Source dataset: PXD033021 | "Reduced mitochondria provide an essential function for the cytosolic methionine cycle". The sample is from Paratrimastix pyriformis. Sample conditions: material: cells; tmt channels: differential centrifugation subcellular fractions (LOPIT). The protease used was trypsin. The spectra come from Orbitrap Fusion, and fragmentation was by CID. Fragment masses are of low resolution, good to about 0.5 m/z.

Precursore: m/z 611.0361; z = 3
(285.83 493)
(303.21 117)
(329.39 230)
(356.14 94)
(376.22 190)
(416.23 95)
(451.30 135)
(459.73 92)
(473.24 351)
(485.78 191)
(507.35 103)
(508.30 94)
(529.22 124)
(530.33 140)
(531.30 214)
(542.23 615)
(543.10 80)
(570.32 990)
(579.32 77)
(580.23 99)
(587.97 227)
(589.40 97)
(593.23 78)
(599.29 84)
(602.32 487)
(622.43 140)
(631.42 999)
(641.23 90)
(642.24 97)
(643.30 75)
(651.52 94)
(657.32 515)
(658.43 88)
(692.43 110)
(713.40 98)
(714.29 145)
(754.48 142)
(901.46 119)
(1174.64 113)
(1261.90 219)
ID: (tmt)-IGLIQFC(cam)ISPPK(tmt) - secure
Chemical formula: C80[13C]8H145N17[15N]2O20S
Monoisotopic mass: 1830.0843 Da
Bond coverage: 7 of 11
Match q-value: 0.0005
Organism: Paratrimastix pyriformis
Neutral mass: 1830.086 Da
Order not shown by the fragments: I1-Q5
Fragment matches:
(285.83 493) [y3++]
(303.21 117) [none]
(329.39 230) [y4++]
(356.14 94) [none]
(376.22 190) [y1]
(416.23 95) [none]
(451.30 135) [b6++]
(459.73 92) [none]
(473.24 351) [y2]
(485.78 191) [none]
(507.35 103) [none]
(508.30 94) [none]
(529.22 124) [none]
(530.33 140) [y7-H2O++]
(531.30 214) [b7++]
(542.23 615) [none]
(543.10 80) [none]
(570.32 990) [y3]
(579.32 77) [none]
(580.23 99) [none]
(587.97 227) [b8++]
(589.40 97) [none]
(593.23 78) [none]
(599.29 84) [none]
(602.32 487) [none]
(622.43 140) [b9-H2O++]
(631.42 999) [b9++]
(641.23 90) [none]
(642.24 97) [none]
(643.30 75) [none]
(651.52 94) [none]
(657.32 515) [y4]
(658.43 88) [y4 isotope]
(692.43 110) [none]
(713.40 98) [none]
(714.29 145) [none]
(754.48 142) [b5]
(901.46 119) [b6]
(1174.64 113) [b8]
(1261.90 219) [none]